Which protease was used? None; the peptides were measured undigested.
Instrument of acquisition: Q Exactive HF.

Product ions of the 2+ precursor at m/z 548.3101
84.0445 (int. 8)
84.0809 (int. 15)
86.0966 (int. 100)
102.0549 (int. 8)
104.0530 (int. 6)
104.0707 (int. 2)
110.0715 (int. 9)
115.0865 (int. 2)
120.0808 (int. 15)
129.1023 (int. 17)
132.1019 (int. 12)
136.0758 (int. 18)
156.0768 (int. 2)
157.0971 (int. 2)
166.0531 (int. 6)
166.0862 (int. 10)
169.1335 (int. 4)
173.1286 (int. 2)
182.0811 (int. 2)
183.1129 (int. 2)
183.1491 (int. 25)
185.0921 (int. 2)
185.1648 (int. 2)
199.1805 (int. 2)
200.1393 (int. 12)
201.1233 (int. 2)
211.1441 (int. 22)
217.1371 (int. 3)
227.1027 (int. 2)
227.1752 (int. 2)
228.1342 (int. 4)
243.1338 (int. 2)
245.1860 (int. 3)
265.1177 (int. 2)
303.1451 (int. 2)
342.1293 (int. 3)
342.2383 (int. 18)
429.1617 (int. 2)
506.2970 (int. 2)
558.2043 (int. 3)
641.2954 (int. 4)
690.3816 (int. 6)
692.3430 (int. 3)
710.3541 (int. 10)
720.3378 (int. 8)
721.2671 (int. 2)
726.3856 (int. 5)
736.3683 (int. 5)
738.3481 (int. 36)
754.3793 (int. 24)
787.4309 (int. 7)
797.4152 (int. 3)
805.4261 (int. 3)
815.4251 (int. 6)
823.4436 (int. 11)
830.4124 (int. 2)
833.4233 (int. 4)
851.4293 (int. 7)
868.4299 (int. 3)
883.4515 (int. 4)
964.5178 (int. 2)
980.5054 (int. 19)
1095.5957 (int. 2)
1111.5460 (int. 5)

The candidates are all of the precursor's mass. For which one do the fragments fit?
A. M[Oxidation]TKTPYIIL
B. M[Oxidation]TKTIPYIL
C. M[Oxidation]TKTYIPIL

M[Oxidation]TKTYIPIL, option C.

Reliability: 0.99
Fragment annotation: imm K-NH3 at 84.0809, imm L/I at 86.0966, imm M at 104.0530, y1 at 132.1019, imm Y at 136.0758, y2-H2O at 227.1752, y2 at 245.1860, y3 at 342.2383, int(KTYI) at 506.2970, b5 at 641.2954, b6-CH4SO at 690.3816, a6 at 726.3856, b6-H2O at 736.3683, b6 at 754.3793, b7-CH4SO at 787.4309, b7-H2O at 833.4233, b7 at 851.4293, b8 at 964.5178
Probable co-eluting peptide: SPEDEYELLMPHRISSHF/4 at m/z 547.51, with y1 at 166.0862, b2 at 185.0921, y2 at 303.1451, b4 at 429.1617, b5 at 558.2043, b6 at 721.2671, y7 at 883.4515, y8 at 980.5054, y9 at 1111.5460